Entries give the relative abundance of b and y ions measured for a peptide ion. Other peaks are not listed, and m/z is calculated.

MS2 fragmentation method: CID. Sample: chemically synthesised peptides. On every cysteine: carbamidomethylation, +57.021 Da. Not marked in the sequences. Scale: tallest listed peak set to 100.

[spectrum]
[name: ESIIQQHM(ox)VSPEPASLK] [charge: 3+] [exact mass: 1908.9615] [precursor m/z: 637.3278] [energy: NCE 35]
mz 258.163 intens 1 y5^2,
mz 330.166 intens 3 b3,
mz 371.211 intens 18 y7^2,
mz 414.727 intens 15 y8^2,
mz 443.250 intens 2 b4,
mz 515.319 intens 8 y5,
mz 537.779 intens 1 y10^2,
mz 541.769 intens 8 b9^2,
mz 571.309 intens 7 b5,
mz 585.285 intens 19 b10^2,
mz 606.308 intens 18 y11^2,
mz 644.361 intens 2 y6,
mz 670.337 intens 30 y12^2,
mz 698.332 intens 3 b12^2,
mz 699.367 intens 2 b6,
mz 734.367 intens 67 y13^2,
mz 741.414 intens 100 y7,
mz 782.377 intens 2 b14^2,
mz 790.909 intens 20 y14^2,
mz 825.893 intens 1 b15^2,
mz 828.446 intens 30 y8,
mz 847.451 intens 12 y15^2,
mz 890.967 intens 3 y16^2,
mz 927.515 intens 2 y9,
mz 1169.562 intens 2 b10

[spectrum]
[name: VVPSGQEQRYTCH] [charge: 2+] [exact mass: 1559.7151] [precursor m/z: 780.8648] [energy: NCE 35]
mz 589.754 intens 2 y9^2,
mz 681.796 intens 100 y11^2,
mz 731.331 intens 2 y12^2,
mz 736.320 intens 2 y5,
mz 864.378 intens 2 y6,
mz 993.421 intens 1 y7,
mz 1144.575 intens 1 b10,
mz 1245.622 intens 2 b11,
mz 1362.586 intens 3 y11,
mz 1405.653 intens 2 b12

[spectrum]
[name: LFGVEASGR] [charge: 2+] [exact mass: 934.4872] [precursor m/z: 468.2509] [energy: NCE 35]
mz 232.140 intens 3 y2,
mz 261.160 intens 29 b2,
mz 318.181 intens 8 b3,
mz 319.172 intens 8 y3,
mz 390.210 intens 17 y4,
mz 411.709 intens 7 y8^2,
mz 417.250 intens 25 b4,
mz 519.252 intens 53 y5,
mz 546.292 intens 7 b5,
mz 617.329 intens 4 b6,
mz 618.321 intens 6 y6,
mz 675.342 intens 100 y7,
mz 704.361 intens 2 b7,
mz 822.410 intens 5 y8

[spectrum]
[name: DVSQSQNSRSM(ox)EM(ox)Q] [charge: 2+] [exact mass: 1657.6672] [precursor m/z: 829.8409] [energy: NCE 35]
mz 294.112 intens 5 y2,
mz 302.135 intens 1 b3,
mz 423.154 intens 3 y3,
mz 430.193 intens 3 b4,
mz 517.225 intens 5 b5,
mz 570.190 intens 4 y4,
mz 615.248 intens 4 y10^2,
mz 645.284 intens 4 b6,
mz 657.222 intens 20 y5,
mz 679.277 intens 20 y11^2,
mz 683.289 intens 4 b12^2,
mz 722.793 intens 100 y12^2,
mz 756.806 intens 43 b13^2,
mz 759.327 intens 7 b7,
mz 772.327 intens 5 y13^2,
mz 813.323 intens 15 y6,
mz 846.359 intens 3 b8,
mz 900.355 intens 17 y7,
mz 1002.460 intens 31 b9,
mz 1014.398 intens 23 y8,
mz 1089.492 intens 7 b10,
mz 1142.457 intens 11 y9,
mz 1229.489 intens 21 y10,
mz 1236.527 intens 14 b11,
mz 1365.570 intens 14 b12,
mz 1512.605 intens 3 b13

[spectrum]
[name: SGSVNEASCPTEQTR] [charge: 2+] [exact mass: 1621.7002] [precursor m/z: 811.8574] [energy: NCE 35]
mz 276.167 intens 4 y2,
mz 331.161 intens 2 b4,
mz 404.225 intens 11 y3,
mz 445.204 intens 2 b5,
mz 525.238 intens 3 y9^2,
mz 533.268 intens 7 y4,
mz 574.247 intens 8 b6,
mz 634.315 intens 3 y5,
mz 645.284 intens 10 b7,
mz 646.780 intens 7 y11^2,
mz 696.315 intens 11 y12^2,
mz 731.368 intens 100 y6,
mz 732.316 intens 45 b8,
mz 739.831 intens 3 y13^2,
mz 768.341 intens 3 y14^2,
mz 891.399 intens 49 y7,
mz 892.346 intens 41 b9,
mz 978.431 intens 63 y8,
mz 1049.468 intens 46 y9,
mz 1090.447 intens 2 b11,
mz 1178.511 intens 13 y10,
mz 1219.490 intens 8 b12,
mz 1292.554 intens 16 y11,
mz 1347.548 intens 4 b13,
mz 1448.596 intens 4 b14

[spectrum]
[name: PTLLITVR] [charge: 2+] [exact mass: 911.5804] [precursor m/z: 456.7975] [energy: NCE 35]
mz 175.119 intens 6 y1,
mz 199.108 intens 31 b2,
mz 274.187 intens 6 y2,
mz 312.192 intens 28 b3,
mz 357.747 intens 1 y6^2,
mz 375.235 intens 41 y3,
mz 408.271 intens 2 y7^2,
mz 425.276 intens 34 b4,
mz 488.319 intens 89 y4,
mz 538.360 intens 13 b5,
mz 601.403 intens 76 y5,
mz 639.408 intens 3 b6,
mz 714.487 intens 100 y6,
mz 815.535 intens 28 y7

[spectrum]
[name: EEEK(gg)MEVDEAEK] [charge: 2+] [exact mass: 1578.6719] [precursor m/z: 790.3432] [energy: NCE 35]
mz 259.092 intens 3 b2,
mz 276.155 intens 9 y2,
mz 347.193 intens 24 y3,
mz 445.682 intens 2 b6^2,
mz 476.235 intens 41 y4,
mz 591.262 intens 100 y5,
mz 596.779 intens 11 y9^2,
mz 630.273 intens 4 b4,
mz 652.769 intens 10 b10^2,
mz 661.301 intens 43 y10^2,
mz 690.330 intens 46 y6,
mz 717.290 intens 3 b11^2,
mz 761.313 intens 52 b5,
mz 819.373 intens 47 y7,
mz 890.356 intens 5 b6,
mz 950.414 intens 16 y8,
mz 989.424 intens 15 b7,
mz 1104.451 intens 12 b8,
mz 1192.551 intens 4 y9,
mz 1233.494 intens 7 b9,
mz 1304.531 intens 6 b10,
mz 1433.574 intens 11 b11,
mz 1450.637 intens 2 y11

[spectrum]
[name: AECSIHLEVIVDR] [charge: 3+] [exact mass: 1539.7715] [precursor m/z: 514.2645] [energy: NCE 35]
mz 201.087 intens 7 b2,
mz 290.146 intens 1 y2,
mz 361.118 intens 3 b3,
mz 389.214 intens 5 y3,
mz 448.150 intens 6 b4,
mz 470.713 intens 3 b8^2,
mz 490.780 intens 5 y8^2,
mz 502.298 intens 14 y4,
mz 547.322 intens 3 y9^2,
mz 576.790 intens 1 b10^2,
mz 590.838 intens 8 y10^2,
mz 601.367 intens 5 y5,
mz 670.853 intens 100 y11^2,
mz 730.409 intens 1 y6,
mz 735.375 intens 3 y12^2,
mz 940.419 intens 1 b8

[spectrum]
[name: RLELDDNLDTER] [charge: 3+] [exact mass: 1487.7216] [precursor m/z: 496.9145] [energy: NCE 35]
mz 175.119 intens 2 y1,
mz 270.192 intens 1 b2,
mz 304.162 intens 3 y2,
mz 314.177 intens 2 b5^2,
mz 317.164 intens 4 y5^2,
mz 371.690 intens 3 b6^2,
mz 374.185 intens 3 y6^2,
mz 399.235 intens 5 b3,
mz 405.209 intens 16 y3,
mz 428.712 intens 10 b7^2,
mz 431.699 intens 3 y7^2,
mz 485.254 intens 100 b8^2,
mz 512.319 intens 5 b4,
mz 520.236 intens 45 y4,
mz 542.767 intens 7 b9^2,
mz 545.754 intens 2 y9^2,
mz 593.291 intens 3 b10^2,
mz 610.276 intens 1 y10^2,
mz 627.346 intens 7 b5,
mz 633.320 intens 8 y5,
mz 657.812 intens 2 b11^2,
mz 666.818 intens 2 y11^2,
mz 742.373 intens 3 b6,
mz 747.363 intens 2 y6,
mz 856.416 intens 14 b7

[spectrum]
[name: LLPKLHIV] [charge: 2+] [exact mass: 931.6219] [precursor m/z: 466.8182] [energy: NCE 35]
mz 226.665 intens 1 b4^2,
mz 227.175 intens 20 b2,
mz 231.170 intens 4 y2,
mz 351.737 intens 4 b6^2,
mz 353.734 intens 100 y6^2,
mz 368.229 intens 1 y3,
mz 408.279 intens 16 b7^2,
mz 410.276 intens 3 y7^2,
mz 481.313 intens 2 y4,
mz 609.408 intens 1 y5,
mz 702.466 intens 11 b6,
mz 706.461 intens 76 y6

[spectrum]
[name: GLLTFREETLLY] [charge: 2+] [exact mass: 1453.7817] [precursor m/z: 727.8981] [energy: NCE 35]
mz 295.165 intens 9 y2,
mz 408.249 intens 1 y3,
mz 509.297 intens 3 y4,
mz 524.277 intens 4 b9^2,
mz 580.819 intens 49 b10^2,
mz 586.303 intens 1 y9^2,
mz 637.361 intens 100 b11^2,
mz 642.845 intens 1 y10^2,
mz 688.414 intens 3 b6,
mz 699.387 intens 5 y11^2,
mz 817.457 intens 2 b7,
mz 923.483 intens 2 y7,
mz 946.499 intens 7 b8,
mz 1047.547 intens 7 b9,
mz 1070.552 intens 1 y8,
mz 1160.631 intens 33 b10,
mz 1171.599 intens 2 y9,
mz 1273.715 intens 5 b11

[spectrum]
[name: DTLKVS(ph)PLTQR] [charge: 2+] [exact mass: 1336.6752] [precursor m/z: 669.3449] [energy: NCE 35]
mz 217.082 intens 2 b2,
mz 279.168 intens 1 b5^2,
mz 303.178 intens 6 y2,
mz 330.166 intens 4 b3,
mz 391.184 intens 3 y6^2,
mz 404.225 intens 13 y3,
mz 411.194 intens 2 b7^2,
mz 440.718 intens 8 y7^2,
mz 458.261 intens 17 b4,
mz 467.736 intens 1 b8^2,
mz 504.766 intens 23 y8^2,
mz 517.309 intens 6 y4,
mz 518.260 intens 4 b9^2,
mz 557.329 intens 31 b5,
mz 561.308 intens 15 y9^2,
mz 582.289 intens 3 b10^2,
mz 611.831 intens 100 y10^2,
mz 614.362 intens 84 y5,
mz 724.328 intens 7 b6,
mz 781.360 intens 34 y6,
mz 880.429 intens 33 y7,
mz 934.465 intens 3 b8,
mz 1008.524 intens 5 y8,
mz 1035.512 intens 1 b9,
mz 1121.608 intens 1 y9,
mz 1163.571 intens 16 b10

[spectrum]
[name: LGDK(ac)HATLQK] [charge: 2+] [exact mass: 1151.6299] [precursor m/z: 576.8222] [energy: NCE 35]
mz 275.171 intens 14 y2,
mz 286.140 intens 9 b3,
mz 297.156 intens 1 b5^2,
mz 349.203 intens 2 y6^2,
mz 383.198 intens 2 b7^2,
mz 388.255 intens 23 y3,
mz 434.256 intens 100 y7^2,
mz 439.740 intens 4 b8^2,
mz 456.245 intens 19 b4,
mz 489.303 intens 69 y4,
mz 491.769 intens 57 y8^2,
mz 503.769 intens 19 b9^2,
mz 520.280 intens 88 y9^2,
mz 560.340 intens 75 y5,
mz 593.304 intens 44 b5,
mz 664.341 intens 52 b6,
mz 697.399 intens 78 y6,
mz 765.389 intens 39 b7,
mz 867.505 intens 13 y7,
mz 878.473 intens 61 b8,
mz 982.532 intens 8 y8,
mz 1006.532 intens 88 b9,
mz 1039.553 intens 5 y9

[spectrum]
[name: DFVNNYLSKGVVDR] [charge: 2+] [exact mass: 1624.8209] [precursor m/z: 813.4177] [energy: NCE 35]
mz 263.103 intens 12 b2,
mz 290.146 intens 15 y2,
mz 362.171 intens 9 b3,
mz 380.719 intens 4 y7^2,
mz 389.214 intens 40 y3,
mz 476.214 intens 7 b4,
mz 488.283 intens 14 y4,
mz 541.269 intens 1 b9^2,
mz 545.304 intens 100 y5,
mz 569.780 intens 3 b10^2,
mz 575.814 intens 6 y10^2,
mz 590.257 intens 1 b5,
mz 632.836 intens 26 y11^2,
mz 673.399 intens 5 y6,
mz 682.370 intens 19 y12^2,
mz 726.362 intens 2 b13^2,
mz 753.320 intens 13 b6,
mz 755.904 intens 47 y13^2,
mz 760.431 intens 3 y7,
mz 873.515 intens 1 y8,
mz 953.436 intens 1 b8,
mz 1036.579 intens 1 y9,
mz 1081.531 intens 18 b9,
mz 1138.553 intens 4 b10,
mz 1150.621 intens 30 y10,
mz 1237.621 intens 14 b11,
mz 1264.664 intens 25 y11,
mz 1336.690 intens 9 b12,
mz 1363.733 intens 2 y12,
mz 1451.717 intens 7 b13